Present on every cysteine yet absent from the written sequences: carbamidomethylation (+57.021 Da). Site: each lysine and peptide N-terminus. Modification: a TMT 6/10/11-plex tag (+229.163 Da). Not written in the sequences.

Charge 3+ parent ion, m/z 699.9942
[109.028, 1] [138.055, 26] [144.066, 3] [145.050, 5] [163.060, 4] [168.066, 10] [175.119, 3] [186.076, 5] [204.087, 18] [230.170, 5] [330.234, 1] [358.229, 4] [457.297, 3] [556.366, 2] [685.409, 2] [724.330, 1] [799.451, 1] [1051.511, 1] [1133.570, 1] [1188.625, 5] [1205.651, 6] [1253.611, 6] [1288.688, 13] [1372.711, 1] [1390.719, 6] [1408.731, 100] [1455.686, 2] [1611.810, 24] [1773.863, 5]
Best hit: QVVEN(HexNAc2Hex3)MTR, high, 90%
Chemical formula: C81[13C]4H145N16[15N]O41S
Explained intensity: 82%
Species: Homo sapiens
Neutral mass: 2096.961 Da
Order not fixed by the main ion series: M6-T7
Explained peaks:
138.055	oxonium HexNAc fragment
144.066	oxonium HexNAc fragment
168.066	oxonium HexNAc-2H2O
175.119	y1
186.076	oxonium HexNAc-H2O
204.087	oxonium HexNAc
230.170	tag ion
330.234	a1
358.229	b1
457.297	b2
556.366	b3
685.409	b4
799.451	b5
1205.651	Y0
1408.731	Y1
1611.810	Y2
1773.863	Y3

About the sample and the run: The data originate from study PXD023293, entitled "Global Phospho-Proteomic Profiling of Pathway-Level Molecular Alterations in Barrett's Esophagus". The sample was taken from Homo sapiens. Sample details: material: esophageal biopsy; multiplexed: Barrett's esophagus, paired adjacent normal and non-Barrett's control biopsies. Proteins were cut into peptides with trypsin. Data were collected on Q Exactive HF-X. Charge deconvolution was applied to those fragments whose charge was readable.